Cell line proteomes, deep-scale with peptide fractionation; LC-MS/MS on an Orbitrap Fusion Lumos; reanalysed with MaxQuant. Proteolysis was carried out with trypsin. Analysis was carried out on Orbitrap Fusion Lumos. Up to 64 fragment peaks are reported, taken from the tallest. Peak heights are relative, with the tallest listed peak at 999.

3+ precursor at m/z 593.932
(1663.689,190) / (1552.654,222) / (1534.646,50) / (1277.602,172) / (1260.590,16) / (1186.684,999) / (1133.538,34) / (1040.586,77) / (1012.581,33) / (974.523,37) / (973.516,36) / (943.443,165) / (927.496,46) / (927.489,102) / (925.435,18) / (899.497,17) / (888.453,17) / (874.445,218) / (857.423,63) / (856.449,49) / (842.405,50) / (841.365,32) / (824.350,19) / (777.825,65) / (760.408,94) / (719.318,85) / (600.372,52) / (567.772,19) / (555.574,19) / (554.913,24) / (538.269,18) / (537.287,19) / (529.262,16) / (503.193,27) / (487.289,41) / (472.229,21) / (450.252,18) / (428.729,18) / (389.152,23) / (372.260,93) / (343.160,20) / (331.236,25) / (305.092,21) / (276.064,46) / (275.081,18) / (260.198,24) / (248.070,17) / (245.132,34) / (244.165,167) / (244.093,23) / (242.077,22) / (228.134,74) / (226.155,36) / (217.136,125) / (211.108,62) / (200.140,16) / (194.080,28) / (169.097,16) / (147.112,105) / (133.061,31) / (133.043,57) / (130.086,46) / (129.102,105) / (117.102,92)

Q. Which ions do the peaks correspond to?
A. 147.112 -> y1 +K, 244.165 -> y2 +P, 372.260 -> y3 +K, 487.289 -> y4 +D, 600.372 -> y5 +L, 760.408 -> y6 +C[+57.0215], 874.445 -> y7 +N, 973.516 -> y8 +V, 1133.538 -> y9 +C[+57.0215], 1277.602 -> y11 +GS, 719.318 -> y12²⁺ +C[+57.0215], 1552.654 -> y13 +D, 228.134 -> b2 +VQ, 343.160 -> b3 +D, 503.193 -> b4 +C[+57.0215], 129.102 -> y1-H2O, 130.086 -> y1-NH3, 226.155 -> y2-H2O, 856.449 -> y7-H2O, 857.423 -> y7-NH3, 428.729 -> y7-H2O²⁺, 1260.590 -> y11-NH3, 1534.646 -> y13-H2O, 1663.689 -> y14-NH3, 211.108 -> b2-NH3, 200.140 -> a2, 244.093 -> internal-QD, 248.070 -> internal-SC[+57.0215], 275.081 -> internal-NC[+57.0215], 276.064 -> internal-DC[+57.0215], 305.092 -> internal-C[+57.0215]GS, 389.152 -> internal-C[+57.0215]LD, 133.043 -> C(cam) immonium, 974.523 -> y8 iso1

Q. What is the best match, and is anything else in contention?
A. {"VQDC[+57.0215]GSC[+57.0215]VNC[+57.0215]LDKPK": "almost certain, 99%"}